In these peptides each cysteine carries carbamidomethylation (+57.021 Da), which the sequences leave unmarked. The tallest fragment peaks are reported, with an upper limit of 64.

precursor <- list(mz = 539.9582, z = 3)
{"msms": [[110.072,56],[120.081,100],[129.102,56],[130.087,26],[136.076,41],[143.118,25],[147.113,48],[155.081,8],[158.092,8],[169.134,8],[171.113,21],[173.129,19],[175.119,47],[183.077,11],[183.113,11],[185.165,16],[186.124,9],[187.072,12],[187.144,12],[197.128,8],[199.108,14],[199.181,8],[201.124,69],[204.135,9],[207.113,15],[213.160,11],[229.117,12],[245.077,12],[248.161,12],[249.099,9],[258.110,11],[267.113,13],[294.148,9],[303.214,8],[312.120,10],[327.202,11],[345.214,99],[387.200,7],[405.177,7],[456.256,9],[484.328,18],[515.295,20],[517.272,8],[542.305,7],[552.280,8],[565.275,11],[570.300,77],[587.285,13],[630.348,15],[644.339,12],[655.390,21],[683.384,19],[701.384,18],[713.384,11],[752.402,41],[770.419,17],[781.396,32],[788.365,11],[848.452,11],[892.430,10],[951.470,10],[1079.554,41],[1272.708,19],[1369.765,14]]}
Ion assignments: immonium F (120.08), y1-H2O+ (129.10), y1-NH3+ (130.09), y1+ (147.11), y2+ (248.16), int(ADA) (258.11), y3-H2O+ (327.20), y3+ (345.21), int(FADA) (405.18), b4+ (456.26), a5+ (542.31), b10++ (552.28), b5+ (570.30), y6+ (630.35), a6+ (655.39), b6+ (683.38), y7+ (701.38), b7-H2O+ (752.40), b7+ (770.42), y8+ (848.45)
Top hit: RPTTNISFADAVPTK, 99%
Theoretical neutral mass: 1616.8522 Da
Explained intensity: 45%
Backbone bonds with an ion: 10 of 14
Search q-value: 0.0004
Neutral mass: 1616.853 Da
Order taken from the database: R1-T4, A11-V12

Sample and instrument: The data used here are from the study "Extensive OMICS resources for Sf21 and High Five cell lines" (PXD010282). Organisms in this study: Spodoptera frugiperda and Trichoplusia ni. Sample details: strain: Sf21; material: cells; extract: tryptic peptides, high pH reversed-phase prefractionated; method: MaxQuant Andromeda peak list, HCD FTMS. Proteolysis: trypsin. Multiply charged fragments may be listed at their singly charged m/z, since the data were charge-deconvoluted.